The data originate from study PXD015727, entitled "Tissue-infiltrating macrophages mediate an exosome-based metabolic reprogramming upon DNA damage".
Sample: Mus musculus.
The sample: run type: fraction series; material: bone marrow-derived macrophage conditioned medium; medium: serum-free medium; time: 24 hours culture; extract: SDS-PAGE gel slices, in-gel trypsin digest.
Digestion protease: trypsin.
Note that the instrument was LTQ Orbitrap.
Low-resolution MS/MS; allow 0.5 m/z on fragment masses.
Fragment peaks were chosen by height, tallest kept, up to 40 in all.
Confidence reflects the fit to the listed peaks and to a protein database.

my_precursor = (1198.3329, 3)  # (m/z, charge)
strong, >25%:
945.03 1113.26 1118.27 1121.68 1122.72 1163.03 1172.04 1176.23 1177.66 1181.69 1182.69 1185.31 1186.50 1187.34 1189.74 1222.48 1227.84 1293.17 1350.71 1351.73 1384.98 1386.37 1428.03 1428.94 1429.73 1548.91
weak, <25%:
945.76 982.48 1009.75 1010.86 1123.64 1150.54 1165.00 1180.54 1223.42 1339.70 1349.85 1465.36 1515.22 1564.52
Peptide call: ELPSALKSALSGHLETVILGLLKTPAQYDASELK
How sure: 0.60
Lower-ranked matches: something unlisted, 0.40
Observed mass: 3591.977 Da
Assigned peaks:
b22-H2O 2+: 1113.26
y10: 1121.68
y10 13C: 1122.72
y11: 1222.48
y11 13C: 1223.42
y12: 1350.71
y12 13C: 1351.73
b27 2+: 1384.98
y27 2+: 1428.03